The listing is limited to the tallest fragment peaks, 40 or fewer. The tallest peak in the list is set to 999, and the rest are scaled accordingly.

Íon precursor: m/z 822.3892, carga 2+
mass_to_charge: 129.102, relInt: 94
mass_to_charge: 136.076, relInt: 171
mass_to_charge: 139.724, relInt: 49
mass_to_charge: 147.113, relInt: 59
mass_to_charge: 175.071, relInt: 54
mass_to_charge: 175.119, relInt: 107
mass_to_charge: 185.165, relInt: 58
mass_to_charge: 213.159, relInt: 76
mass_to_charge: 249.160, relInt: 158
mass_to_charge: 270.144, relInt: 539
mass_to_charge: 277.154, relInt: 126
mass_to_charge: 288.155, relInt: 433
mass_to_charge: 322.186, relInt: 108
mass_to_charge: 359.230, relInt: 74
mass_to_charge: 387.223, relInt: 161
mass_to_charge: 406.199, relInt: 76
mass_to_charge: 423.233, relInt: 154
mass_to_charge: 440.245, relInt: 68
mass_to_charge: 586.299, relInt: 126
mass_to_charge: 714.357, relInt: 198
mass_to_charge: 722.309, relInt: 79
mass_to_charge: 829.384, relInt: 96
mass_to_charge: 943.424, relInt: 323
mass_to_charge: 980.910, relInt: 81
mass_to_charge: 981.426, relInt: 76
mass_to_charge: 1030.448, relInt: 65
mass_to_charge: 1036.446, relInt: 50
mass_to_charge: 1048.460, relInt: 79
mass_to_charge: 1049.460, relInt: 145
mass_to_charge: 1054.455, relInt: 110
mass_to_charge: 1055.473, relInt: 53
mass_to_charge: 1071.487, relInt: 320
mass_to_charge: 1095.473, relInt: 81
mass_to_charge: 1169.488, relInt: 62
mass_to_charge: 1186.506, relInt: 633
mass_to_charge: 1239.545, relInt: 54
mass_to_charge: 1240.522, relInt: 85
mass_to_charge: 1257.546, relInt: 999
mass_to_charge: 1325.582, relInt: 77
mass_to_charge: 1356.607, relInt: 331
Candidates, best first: {"SSIVADQNDQYTFR": "firm, 99%"}
PTMs: none; Formula: C70H106N20O26; Backbone bonds with an ion: 12 of 13; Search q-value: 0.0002; Protein: Large ribosomal subunit protein uL23 (rplW, A0A9E4T5S4); Residues the ladder does not order: none
Assigned peaks:
136.076  immonium Y
175.071  b2
175.119  y1
185.165  internal IV-CO
213.159  internal IV
270.144  b3-H2O
288.155  b3
322.186  y2
359.230  a4
387.223  b4
423.233  y3
440.245  b5-H2O
586.299  y4
714.357  y5
829.384  y6
943.424  y7
1054.455  y8-NH3
1071.487  y8
1169.488  y9-NH3
1186.506  y9
1239.545  y10-H2O
1240.522  y10-NH3
1257.546  y10
1356.607  y11

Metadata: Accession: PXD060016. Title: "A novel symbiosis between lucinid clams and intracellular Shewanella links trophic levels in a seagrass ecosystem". Gill proteins extracted in SDT buffer and digested with trypsin by FASP; 800 ng of peptides separated on a 75 cm C18 column with a 140 min gradient; Q Exactive HF data-dependent top-15 HCD acquisition. Proteins were cut into peptides with trypsin. These are HCD spectra acquired on Q Exactive HF.